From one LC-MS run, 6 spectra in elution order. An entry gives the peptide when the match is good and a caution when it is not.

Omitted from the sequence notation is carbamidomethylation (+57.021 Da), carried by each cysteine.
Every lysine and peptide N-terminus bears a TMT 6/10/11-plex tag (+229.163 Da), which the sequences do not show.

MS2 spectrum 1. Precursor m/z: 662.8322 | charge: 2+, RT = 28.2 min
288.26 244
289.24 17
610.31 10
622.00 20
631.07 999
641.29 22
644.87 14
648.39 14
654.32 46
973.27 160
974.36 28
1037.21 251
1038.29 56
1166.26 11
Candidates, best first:
#1 TM(ox)VCAGGDIR, 60%
Assignments:
ion	m/z
b8	1037.21
y2	288.26
b8 M+1	1038.29

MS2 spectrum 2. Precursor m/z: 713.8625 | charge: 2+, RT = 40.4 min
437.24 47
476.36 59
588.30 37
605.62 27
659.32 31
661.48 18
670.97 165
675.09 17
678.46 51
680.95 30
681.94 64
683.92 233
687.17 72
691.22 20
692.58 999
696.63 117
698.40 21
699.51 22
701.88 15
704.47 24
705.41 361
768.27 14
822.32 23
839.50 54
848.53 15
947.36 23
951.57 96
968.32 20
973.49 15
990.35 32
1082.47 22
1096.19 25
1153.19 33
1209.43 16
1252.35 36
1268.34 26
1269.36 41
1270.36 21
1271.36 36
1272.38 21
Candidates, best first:
#1 TQEAYEMAVR, 99%
PTMs: only the fixed ones | Calculated mass: 1425.7125 Da | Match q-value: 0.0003 | Order not fixed by the main ion series: T1-E3, Y5-E6, A8-R10
Assignments:
ion	m/z
b6	951.57
y4	476.36
y7	839.50
b4	659.32
b7	1082.47

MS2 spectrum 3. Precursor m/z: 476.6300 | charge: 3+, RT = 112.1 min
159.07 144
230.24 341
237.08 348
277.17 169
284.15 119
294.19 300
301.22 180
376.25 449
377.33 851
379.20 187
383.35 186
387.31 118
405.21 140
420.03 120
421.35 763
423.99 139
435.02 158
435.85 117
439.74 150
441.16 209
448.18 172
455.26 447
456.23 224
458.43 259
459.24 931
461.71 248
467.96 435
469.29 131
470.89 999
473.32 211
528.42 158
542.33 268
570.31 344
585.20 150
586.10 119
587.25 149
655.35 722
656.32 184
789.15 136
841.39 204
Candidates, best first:
#1 QLALWNPK, 85%
PTMs: only the fixed ones | Calculated mass: 1426.8702 Da | Order not fixed by the main ion series: Q1-A3
Assignments:
ion	m/z
precursor-H2O+++	470.89
b5++	421.35
b4	655.35
y1	376.25
y2-H2O	455.26
y2++	237.08
y3-NH3	570.31
y3++	294.19
b3	542.33
y2	473.32
b5	841.39
b4 M+1	656.32
y3	587.25
imm W	159.07
b6-H2O++	469.29
y4++	387.31

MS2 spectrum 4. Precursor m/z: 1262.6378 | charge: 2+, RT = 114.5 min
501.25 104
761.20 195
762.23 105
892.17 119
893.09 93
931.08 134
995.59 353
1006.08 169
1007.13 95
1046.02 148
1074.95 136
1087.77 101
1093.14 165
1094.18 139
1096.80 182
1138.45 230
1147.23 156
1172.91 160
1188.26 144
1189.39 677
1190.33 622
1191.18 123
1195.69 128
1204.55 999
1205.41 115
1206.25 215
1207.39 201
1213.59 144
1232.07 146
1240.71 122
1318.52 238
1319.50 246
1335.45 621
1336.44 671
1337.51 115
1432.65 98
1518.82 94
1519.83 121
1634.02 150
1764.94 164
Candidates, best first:
#1 DGVMEMNSIEPAKETTTNV, 99%
PTMs: only the fixed ones | Calculated mass: 2523.2602 Da | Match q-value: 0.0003 | Order not fixed by the main ion series: D1-V3, M4-E5, A12-E14, T16-N18
Assignments:
ion	m/z
b18++	1204.55
y9	1189.39
y9 M+1	1190.33
b10	1335.45
b14++	995.59
y10 M+1	1319.50
y10	1318.52
b9	1206.25
b9 M+1	1207.39
b5	761.20
b7	1006.08
b8	1093.14
b15++	1046.02
b9-H2O	1188.26
b8 M+1	1094.18
b6	892.17
b5 M+1	762.23
b3	501.25
b11	1432.65
b7 M+1	1007.13
y12	1518.82

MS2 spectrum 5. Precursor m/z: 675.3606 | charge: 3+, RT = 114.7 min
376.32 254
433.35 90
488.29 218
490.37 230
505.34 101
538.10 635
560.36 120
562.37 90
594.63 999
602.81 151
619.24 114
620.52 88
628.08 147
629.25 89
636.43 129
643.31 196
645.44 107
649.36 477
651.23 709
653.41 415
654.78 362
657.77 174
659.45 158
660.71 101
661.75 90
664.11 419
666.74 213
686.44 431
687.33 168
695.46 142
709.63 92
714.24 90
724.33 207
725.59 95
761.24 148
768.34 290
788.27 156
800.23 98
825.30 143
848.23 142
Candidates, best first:
#1 CCPAEAGVLLAYNK, 90%
PTMs: only the fixed ones | Calculated mass: 2023.0636 Da | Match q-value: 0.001 | Order not fixed by the main ion series: C1-G7
Assignments:
ion	m/z
b9++	594.63
b10++	651.23
b8++	538.10
b11++	686.44
y3	653.41
y1	376.32
y2	490.37
b7++	488.29
y4	724.33
y3-NH3	636.43
a3	619.24

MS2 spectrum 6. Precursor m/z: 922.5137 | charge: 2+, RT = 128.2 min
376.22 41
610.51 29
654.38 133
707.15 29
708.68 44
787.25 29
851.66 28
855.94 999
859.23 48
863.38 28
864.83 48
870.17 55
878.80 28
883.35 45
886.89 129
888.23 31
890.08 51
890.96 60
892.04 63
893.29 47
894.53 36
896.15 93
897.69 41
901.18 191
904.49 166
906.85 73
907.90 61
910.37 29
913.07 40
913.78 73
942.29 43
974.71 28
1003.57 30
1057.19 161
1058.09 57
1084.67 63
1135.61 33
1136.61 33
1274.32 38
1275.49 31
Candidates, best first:
#1 NLICYAGYVANK, 90%
PTMs: only the fixed ones | Calculated mass: 1843.0068 Da | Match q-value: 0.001 | Order not fixed by the main ion series: N1-Y5, A6-N11
Assignments:
ion	m/z
b5	893.29
y1	376.22
b7-H2O	1003.57

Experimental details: Species: Homo sapiens. Experimental condition: run type: fraction series; material: hiPSC-derived pancreatic endocrine cells and adult pancreatic islets (mixed in TMT pool); extract: basic pH reversed-phase peptide fraction. Proteins were cut into peptides with trypsin. Instrument: Orbitrap Fusion (fragmentation by CID). Fragment masses are of low resolution, good to about 0.5 m/z.